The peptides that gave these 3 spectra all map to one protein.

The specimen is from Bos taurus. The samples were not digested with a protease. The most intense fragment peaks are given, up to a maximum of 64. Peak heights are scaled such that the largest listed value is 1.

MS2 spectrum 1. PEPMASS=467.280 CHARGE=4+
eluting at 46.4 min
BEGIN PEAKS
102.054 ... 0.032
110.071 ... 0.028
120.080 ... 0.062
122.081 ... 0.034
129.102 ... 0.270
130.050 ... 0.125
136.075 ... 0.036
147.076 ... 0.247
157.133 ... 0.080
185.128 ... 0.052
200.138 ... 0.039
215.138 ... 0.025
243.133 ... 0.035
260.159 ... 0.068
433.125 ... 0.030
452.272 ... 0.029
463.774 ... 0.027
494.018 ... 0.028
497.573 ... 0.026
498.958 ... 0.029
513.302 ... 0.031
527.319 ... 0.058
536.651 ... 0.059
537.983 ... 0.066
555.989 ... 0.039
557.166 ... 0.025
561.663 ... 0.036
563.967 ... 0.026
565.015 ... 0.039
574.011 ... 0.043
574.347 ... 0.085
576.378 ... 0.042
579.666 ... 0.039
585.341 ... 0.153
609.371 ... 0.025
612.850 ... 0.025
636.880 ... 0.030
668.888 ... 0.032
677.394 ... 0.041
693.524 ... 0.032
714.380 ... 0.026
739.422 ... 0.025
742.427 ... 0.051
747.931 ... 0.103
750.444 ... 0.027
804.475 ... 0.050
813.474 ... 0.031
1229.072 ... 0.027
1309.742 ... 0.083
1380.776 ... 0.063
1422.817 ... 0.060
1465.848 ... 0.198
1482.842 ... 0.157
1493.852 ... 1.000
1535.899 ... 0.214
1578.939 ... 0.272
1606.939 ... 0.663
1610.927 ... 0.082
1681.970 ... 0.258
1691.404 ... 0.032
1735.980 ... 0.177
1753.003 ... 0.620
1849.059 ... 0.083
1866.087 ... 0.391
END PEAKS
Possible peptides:
#1 LAAKEGKIEIFRHILQ (almost certain, 99%)
Peak annotations: {"102.054": "Imm-E", "110.071": "Imm-H", "120.080": "Imm-F", "130.050": "y1-NH3", "147.076": "y1", "157.133": "a2", "185.128": "b2", "200.138": "int AK", "243.133": "y2-NH3", "260.159": "y2", "463.774": "y7^2+", "513.302": "b5", "527.319": "b10^2+", "574.011": "b15^3+", "574.347": "b15^3+ M+1", "668.888": "y11-NH3^2+", "677.394": "y11^2+", "813.474": "y6", "1465.848": "a13", "1482.842": "y12", "1493.852": "b13", "1578.939": "a14", "1606.939": "b14", "1610.927": "y13", "1681.970": "y14", "1735.980": "y15-NH3", "1753.003": "y15", "1866.087": "p"}

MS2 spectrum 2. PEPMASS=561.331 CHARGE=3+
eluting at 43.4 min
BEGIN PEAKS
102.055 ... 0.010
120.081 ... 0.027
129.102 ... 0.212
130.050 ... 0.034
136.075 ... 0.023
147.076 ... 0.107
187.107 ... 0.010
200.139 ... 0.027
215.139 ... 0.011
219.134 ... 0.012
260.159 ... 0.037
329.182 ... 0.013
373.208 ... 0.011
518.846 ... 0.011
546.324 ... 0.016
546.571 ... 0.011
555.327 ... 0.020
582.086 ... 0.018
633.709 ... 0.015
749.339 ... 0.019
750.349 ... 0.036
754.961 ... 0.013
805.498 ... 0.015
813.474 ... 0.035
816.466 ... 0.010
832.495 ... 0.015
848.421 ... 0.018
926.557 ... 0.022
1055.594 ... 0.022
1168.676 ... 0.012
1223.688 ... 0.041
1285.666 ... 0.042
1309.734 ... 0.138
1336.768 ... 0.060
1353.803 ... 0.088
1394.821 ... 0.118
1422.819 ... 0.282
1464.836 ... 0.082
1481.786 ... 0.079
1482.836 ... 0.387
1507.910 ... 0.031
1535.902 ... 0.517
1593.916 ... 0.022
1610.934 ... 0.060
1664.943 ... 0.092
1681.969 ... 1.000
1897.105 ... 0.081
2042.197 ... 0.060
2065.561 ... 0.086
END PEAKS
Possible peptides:
#1 AKEGKIEIFRHILQ (almost certain, 99%)
Peak annotations: {"102.055": "Imm-E", "120.081": "Imm-F", "130.050": "y1-NH3", "147.076": "y1", "200.139": "b2", "260.159": "y2", "329.182": "b3", "555.327": "p-H2O^3+", "813.474": "y6", "926.557": "y7", "1055.594": "y8", "1168.676": "y9", "1309.734": "b11", "1336.768": "y11-NH3", "1353.803": "y11", "1394.821": "a12", "1422.819": "b12", "1464.836": "y12-H2O", "1482.836": "y12", "1507.910": "a13", "1535.902": "b13", "1593.916": "y13-NH3", "1610.934": "y13", "1681.969": "p"}

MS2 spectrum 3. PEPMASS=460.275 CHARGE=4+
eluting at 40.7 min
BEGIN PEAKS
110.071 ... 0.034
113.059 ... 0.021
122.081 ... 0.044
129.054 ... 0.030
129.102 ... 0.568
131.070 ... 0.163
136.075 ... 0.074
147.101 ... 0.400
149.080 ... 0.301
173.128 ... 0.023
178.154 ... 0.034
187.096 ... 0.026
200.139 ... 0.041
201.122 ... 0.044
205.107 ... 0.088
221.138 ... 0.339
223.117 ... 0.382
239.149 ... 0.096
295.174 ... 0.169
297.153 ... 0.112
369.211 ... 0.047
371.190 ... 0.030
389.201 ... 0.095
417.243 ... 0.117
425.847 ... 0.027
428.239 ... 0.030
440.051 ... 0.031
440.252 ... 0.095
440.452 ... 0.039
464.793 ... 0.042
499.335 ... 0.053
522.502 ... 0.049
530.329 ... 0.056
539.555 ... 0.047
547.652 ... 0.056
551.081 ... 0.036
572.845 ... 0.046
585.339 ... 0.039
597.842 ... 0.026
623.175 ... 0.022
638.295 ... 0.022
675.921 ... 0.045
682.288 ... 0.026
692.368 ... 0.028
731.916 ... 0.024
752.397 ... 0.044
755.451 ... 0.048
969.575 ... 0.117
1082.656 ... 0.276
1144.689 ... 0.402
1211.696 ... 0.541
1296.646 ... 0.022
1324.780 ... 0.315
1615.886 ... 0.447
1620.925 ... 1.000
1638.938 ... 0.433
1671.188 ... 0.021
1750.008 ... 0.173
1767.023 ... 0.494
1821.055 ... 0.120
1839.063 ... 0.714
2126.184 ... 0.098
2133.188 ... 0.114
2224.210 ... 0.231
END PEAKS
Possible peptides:
#1 AKEGKIEIFRHILQR (almost certain, 99%)
Peak annotations: {"110.071": "Imm-H", "200.139": "b2", "597.842": "y9-NH3^2+", "755.451": "y12^2+", "969.575": "y7", "1082.656": "y8", "1211.696": "y9", "1324.780": "y10", "1620.925": "y13-H2O", "1638.938": "y13", "1750.008": "y14-NH3", "1767.023": "y14"}

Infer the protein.
Transient receptor potential cation channel subfamily V member 2 (TRPV2, Q5EA32).

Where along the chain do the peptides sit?
LAAKEGKIEIFRHILQ (296-311), AKEGKIEIFRHILQ (298-311), AKEGKIEIFRHILQR (298-312).

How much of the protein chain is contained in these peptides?
Coverage 2% (17/753 residues).